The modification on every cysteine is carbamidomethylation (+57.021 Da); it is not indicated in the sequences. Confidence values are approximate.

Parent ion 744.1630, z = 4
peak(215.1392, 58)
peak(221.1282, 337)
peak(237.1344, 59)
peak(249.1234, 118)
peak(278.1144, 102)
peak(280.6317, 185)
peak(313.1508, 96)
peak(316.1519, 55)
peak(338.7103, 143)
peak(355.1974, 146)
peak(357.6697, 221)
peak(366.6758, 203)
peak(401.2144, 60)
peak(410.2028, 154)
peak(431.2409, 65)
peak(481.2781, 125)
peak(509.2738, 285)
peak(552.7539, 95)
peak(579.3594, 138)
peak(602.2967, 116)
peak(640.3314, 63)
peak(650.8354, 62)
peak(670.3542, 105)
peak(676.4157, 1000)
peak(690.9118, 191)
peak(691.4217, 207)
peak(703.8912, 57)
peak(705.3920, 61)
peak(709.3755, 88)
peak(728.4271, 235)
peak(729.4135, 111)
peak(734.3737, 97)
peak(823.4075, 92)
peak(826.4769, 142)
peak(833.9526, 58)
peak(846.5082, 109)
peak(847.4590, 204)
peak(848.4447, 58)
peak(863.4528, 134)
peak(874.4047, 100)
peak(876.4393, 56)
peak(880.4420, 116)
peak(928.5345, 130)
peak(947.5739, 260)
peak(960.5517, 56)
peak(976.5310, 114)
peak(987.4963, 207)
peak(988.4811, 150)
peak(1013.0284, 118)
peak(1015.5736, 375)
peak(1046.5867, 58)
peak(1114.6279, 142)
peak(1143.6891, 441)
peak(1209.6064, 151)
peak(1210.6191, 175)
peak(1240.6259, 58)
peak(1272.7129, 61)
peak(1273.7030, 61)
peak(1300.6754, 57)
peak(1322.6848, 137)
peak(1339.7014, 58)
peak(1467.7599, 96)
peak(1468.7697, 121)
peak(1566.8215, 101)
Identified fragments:
y5	579.36
y6	676.42
y6++	338.71
y8	846.51
y9	947.57
y11	1143.69
y15++	729.41
y17++	826.48
b2	249.12
b11	1209.61
b12	1322.68
a2	221.13
int. PSGA	313.15
int. PVTG	355.20
int. PPSGA	410.20
int. PPHV	431.24
int. PPSGAV	509.27
b11 13C	1210.62
Call: TFSWASVTSKNLPPSGAVPVTGIPPHVVK (good)
Modifications: none
Molecular formula: C138H217N35O38
Calculated monoisotopic mass: 2972.6124 Da
Intensity explained: 43%
Bonds covered: 9 of 28
Stretches of unproven order: T1-F2, S3-N11, S15-V18, P19-V20, G22-I23, P25-K29

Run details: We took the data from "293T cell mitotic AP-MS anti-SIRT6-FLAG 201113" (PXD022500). organism=Homo sapiens. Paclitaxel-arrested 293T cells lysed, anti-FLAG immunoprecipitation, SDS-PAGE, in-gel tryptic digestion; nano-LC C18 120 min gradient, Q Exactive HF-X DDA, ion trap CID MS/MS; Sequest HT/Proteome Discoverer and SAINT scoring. Sample details: strain: HEK293T; material: cells; treatment: paclitaxel (mitotic arrest); time: mitosis; medium: DMEM with 10% fetal bovine serum; extract: anti-FLAG immunoprecipitation, in-gel digest. For digestion, trypsin was used. Which fragmentation method? HCD.